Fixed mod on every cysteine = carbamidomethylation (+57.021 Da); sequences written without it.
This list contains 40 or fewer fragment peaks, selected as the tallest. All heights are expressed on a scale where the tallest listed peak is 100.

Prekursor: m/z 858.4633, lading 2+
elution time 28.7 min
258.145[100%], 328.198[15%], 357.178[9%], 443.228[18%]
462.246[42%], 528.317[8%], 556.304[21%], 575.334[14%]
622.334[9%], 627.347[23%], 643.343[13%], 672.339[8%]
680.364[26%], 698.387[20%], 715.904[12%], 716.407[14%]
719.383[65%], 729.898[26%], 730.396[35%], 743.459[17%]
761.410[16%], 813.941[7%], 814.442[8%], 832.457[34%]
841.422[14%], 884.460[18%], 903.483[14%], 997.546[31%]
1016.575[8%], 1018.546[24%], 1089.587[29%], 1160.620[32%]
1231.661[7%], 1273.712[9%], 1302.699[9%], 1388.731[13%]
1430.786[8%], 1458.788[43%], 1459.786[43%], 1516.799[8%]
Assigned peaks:
mz,ion
258.15,y3
622.33,y7
719.38,y8
1018.55,y10
1089.59,y11
1160.62,y12
1273.71,y13
1388.73,y14
1516.80,y15
328.20,b3
443.23,b4
556.30,b5
627.35,b6
698.39,b7
884.46,b8
997.55,b9
1231.66,b11
1302.70,b12
680.36,b13^2
1458.79,b14
729.90,b14^2
813.94,b16^2
814.44,y16-NH3^2
643.34,b12-NH3^2
528.32,a5
1430.79,a14
357.18,internal QDL
462.25,internal PHAGV
730.40,b14^2 M+1
1459.79,b14 M+1
Best hit: AKQDLAAWLPHAGVPAA [99%]
Modified residues: none
Molecular formula: C79H122N22O21
Monoisotopic mass: 1714.9155 Da
Bonds covered: 14 of 16
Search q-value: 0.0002
From protein: Methylenetetrahydrofolate--tRNA-(uracil-5-)-methyltransferase TrmFO (trmFO, Q9S449)
Location: 430-446
Observed mass: 1714.912 Da
Order not fixed by the main ion series: A1-K2, P15-A16

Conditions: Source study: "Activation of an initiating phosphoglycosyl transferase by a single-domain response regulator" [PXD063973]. The sample was taken from Myxococcus xanthus DK 1622. Sample conditions: strain: DK1622 background; material: cells. Digestion protease: trypsin. MS/MS on Orbitrap Exploris 480, fragmentation by HCD.